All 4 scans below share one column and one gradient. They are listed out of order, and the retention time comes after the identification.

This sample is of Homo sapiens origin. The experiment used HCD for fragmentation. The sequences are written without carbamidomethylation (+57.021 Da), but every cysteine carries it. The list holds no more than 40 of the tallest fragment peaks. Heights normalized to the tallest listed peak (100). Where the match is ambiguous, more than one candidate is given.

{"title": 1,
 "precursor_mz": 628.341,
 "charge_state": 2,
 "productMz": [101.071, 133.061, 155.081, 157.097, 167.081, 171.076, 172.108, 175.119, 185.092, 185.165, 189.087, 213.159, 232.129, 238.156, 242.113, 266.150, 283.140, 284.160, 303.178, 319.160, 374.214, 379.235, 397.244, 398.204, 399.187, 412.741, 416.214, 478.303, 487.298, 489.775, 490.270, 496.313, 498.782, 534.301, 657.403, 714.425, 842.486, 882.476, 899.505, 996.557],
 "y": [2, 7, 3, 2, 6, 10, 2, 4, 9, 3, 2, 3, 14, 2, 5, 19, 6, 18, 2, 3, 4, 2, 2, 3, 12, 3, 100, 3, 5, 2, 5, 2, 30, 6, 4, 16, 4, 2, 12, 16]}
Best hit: TSAPGQGGILAQR - 99%
Peak assignments:
- y(1), 175.119
- y(2), 303.178
- y(3), 374.214
- y(4), 487.298
- y(6), 657.403
- y(7), 714.425
- y(8), 842.486
- y(9), 899.505
- y(10), 996.557
- y(10) 2+, 498.782
- y(11) 2+, 534.301
- b(2), 189.087
- y(10)-NH3 2+, 490.270
- b(2)-H2O, 171.076
- b(3)-H2O, 242.113
- a(3), 232.129
- internal PGQ, 283.140
- imm. Q, 101.071
Recorded at 20.2 min

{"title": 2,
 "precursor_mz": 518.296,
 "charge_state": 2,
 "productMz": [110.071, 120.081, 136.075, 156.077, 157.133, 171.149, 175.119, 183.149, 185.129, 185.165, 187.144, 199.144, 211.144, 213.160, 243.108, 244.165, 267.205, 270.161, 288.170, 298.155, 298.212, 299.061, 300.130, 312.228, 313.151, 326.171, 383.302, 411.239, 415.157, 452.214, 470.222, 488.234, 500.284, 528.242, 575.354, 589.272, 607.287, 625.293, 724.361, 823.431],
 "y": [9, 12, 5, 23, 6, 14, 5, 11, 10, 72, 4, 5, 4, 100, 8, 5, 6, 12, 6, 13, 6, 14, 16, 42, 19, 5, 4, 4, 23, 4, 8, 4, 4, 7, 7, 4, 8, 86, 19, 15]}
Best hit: VLVVPIDGSH - 99%
Peak assignments:
- y(1), 156.077
- y(2), 243.108
- y(3), 300.130
- y(4), 415.157
- y(5), 528.242
- y(6), 625.293
- y(6) 2+, 313.151
- y(7), 724.361
- y(8), 823.431
- b(2), 213.160
- b(3), 312.228
- y(6)-H2O, 607.287
- a(2), 185.165
- internal VV-CO, 171.149
- internal PI-CO, 183.149
- internal VV, 199.144
- internal PI, 211.144
- internal PID, 326.171
- internal PIDGS, 470.222
- imm. H, 110.071
Recorded at 77.3 min

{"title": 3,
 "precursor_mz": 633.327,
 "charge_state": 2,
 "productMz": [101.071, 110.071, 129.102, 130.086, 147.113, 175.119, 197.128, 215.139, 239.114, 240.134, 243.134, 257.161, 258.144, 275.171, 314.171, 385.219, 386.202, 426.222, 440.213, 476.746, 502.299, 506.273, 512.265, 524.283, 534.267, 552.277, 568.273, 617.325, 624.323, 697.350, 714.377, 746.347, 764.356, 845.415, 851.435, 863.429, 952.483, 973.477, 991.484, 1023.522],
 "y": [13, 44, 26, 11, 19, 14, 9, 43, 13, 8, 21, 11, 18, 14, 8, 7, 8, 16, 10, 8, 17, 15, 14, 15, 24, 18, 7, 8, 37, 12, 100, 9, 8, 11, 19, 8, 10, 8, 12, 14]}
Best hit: ELATHPDVQQK - 99%
Peak assignments:
- y(1), 147.113
- y(2), 275.171
- y(4), 502.299
- y(5), 617.325
- y(6), 714.377
- y(7), 851.435
- y(7) 2+, 426.222
- y(8), 952.483
- y(8) 2+, 476.746
- y(9), 1023.522
- y(9) 2+, 512.265
- b(2), 243.134
- b(3), 314.171
- b(5), 552.277
- b(7), 764.356
- b(8), 863.429
- b(9), 991.484
- y(1)-H2O, 129.102
- y(1)-NH3, 130.086
- y(2)-H2O, 257.161
- y(2)-NH3, 258.144
- y(3)-H2O, 385.219
- y(3)-NH3, 386.202
- y(6)-NH3, 697.350
- b(5)-H2O, 534.267
- b(7)-H2O, 746.347
- b(8)-H2O, 845.415
- b(9)-H2O, 973.477
- a(2), 215.139
- a(5), 524.283
- prec-H2O 2+, 624.323
- internal TH, 239.114
- internal PDVQ, 440.213
- internal PDVQQ, 568.273
- imm. Q, 101.071
- imm. H, 110.071
Recorded at 7.0 min

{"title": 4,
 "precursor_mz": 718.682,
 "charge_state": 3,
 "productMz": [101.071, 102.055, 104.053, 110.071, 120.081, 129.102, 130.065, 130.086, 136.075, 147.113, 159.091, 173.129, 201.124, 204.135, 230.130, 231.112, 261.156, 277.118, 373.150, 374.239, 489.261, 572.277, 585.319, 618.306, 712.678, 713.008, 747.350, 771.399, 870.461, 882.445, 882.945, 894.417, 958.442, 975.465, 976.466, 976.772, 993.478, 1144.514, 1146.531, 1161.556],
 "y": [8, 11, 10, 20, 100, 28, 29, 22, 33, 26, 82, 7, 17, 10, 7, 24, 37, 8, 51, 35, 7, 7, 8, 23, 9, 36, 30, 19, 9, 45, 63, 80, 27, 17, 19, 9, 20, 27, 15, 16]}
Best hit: QFDPRVTMWVFEEDIGGK - 99%
Peak assignments:
- y(1), 147.113
- y(2), 204.135
- y(3), 261.156
- y(4), 374.239
- y(5), 489.261
- y(6), 618.306
- y(7), 747.350
- y(8), 894.417
- y(9), 993.478
- y(15) 2+, 882.445
- b(8), 975.465
- b(9), 1161.556
- y(1)-H2O, 129.102
- y(1)-NH3, 130.086
- y(9)-NH3, 976.466
- b(3)-H2O, 373.150
- b(8)-NH3, 958.442
- b(9)-NH3, 1144.514
- b(9)-H2O 2+, 572.277
- a(1), 101.071
- prec-H2O 3+, 712.678
- prec-NH3 3+, 713.008
- internal VT-CO, 173.129
- internal VT, 201.124
- internal FE, 277.118
- internal PRVTM, 585.319
- internal PRVTMW, 771.399
- imm. E, 102.055
- imm. M, 104.053
- imm. F, 120.081
- imm. W, 159.091
- y(15) 2+ isotope, 882.945
Recorded at 208.3 min